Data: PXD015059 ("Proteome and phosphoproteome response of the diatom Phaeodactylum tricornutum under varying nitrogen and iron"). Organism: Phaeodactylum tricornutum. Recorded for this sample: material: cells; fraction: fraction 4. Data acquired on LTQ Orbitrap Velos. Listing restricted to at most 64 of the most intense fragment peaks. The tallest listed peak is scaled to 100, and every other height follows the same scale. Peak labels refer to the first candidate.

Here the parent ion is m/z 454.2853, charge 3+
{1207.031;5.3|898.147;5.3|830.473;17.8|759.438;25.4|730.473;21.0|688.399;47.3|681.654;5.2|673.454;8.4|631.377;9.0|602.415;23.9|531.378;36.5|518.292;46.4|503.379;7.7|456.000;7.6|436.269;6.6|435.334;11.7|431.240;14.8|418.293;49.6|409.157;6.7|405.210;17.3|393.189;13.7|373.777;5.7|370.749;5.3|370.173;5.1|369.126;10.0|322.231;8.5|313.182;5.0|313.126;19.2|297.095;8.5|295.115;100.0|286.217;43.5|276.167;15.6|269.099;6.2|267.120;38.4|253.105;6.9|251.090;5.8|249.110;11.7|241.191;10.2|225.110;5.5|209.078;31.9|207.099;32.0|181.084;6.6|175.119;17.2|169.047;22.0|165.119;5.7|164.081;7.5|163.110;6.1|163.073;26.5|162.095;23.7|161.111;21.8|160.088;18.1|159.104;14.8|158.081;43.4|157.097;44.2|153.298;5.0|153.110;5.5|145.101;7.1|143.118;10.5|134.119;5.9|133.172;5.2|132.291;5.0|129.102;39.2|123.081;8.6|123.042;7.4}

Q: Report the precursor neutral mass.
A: The calculation (m/z − 1.00728) × 3 returns 1359.834 Da.

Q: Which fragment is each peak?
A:
ion	m/z
y_1	175.119
y_2	276.167
internal-IAAG	313.182
y_3	405.210
b_1	418.293
a_2	503.379
y_4	518.292
b_2	531.378
b_3	602.415
y_5	631.377
b_4	673.454
y_6	688.399
b_5	730.473
y_7	759.438
y_8	830.473

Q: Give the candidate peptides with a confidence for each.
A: (+304.21)-LIAAGIIETR (99%)

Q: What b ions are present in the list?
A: b1, b2, b3, b4 and b5.

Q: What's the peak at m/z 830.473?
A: The peak at m/z 830.473 is assigned to y_8, which represents the last 8 residues (AAGIIETR), charge 1+.

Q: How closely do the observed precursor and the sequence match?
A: Against the calculated m/z of 454.2870, the error is -3.8 ppm.